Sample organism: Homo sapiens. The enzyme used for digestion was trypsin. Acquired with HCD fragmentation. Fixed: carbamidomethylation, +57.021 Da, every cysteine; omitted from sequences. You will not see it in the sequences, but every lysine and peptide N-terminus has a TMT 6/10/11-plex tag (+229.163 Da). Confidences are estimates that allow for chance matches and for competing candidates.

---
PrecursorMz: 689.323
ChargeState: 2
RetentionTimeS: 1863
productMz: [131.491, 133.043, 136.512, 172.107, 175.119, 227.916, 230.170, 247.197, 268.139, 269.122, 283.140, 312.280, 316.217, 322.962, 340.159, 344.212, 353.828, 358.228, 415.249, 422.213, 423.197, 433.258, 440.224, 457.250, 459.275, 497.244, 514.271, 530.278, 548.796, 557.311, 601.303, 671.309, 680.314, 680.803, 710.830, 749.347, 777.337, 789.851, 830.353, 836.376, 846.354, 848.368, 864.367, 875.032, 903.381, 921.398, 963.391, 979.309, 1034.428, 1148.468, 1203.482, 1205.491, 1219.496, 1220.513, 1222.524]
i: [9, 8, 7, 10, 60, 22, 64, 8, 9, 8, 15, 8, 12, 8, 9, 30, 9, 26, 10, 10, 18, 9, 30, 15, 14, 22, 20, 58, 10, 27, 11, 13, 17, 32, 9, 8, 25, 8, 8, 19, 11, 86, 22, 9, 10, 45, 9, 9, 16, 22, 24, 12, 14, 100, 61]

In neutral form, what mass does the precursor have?
1376.631 Da; that is (m/z − 1.00728) times 2.

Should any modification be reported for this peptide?
No reportable modification.

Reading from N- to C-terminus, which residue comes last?
Arginine, written R.

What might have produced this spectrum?
NADCSSGPGQR
Probability: 0.99

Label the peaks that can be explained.
133.04: C(cam) immonium
175.12: y1
230.17: tag ion
283.14: int. PGQ
316.22: a1
340.16: int. GPGQ
344.21: b1
415.25: b2
440.22: y4-NH3
457.25: y4
497.24: y5-NH3
514.27: y5
530.28: b3
601.30: y6
671.31: y7-NH3
680.31: precursor-H2O^2
680.80: precursor-NH3^2
749.35: a5
777.34: b5
830.35: y8-H2O
836.38: a6
846.35: b6-H2O
848.37: y8
864.37: b6
903.38: b7-H2O
921.40: b7
963.39: y9
1034.43: y10

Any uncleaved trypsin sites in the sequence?
Missed cleavages: none.

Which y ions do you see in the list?
y1, y4, y5, y6, y8, y9 and y10.

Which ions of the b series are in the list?
b1, b2, b3, b5, b6 and b7.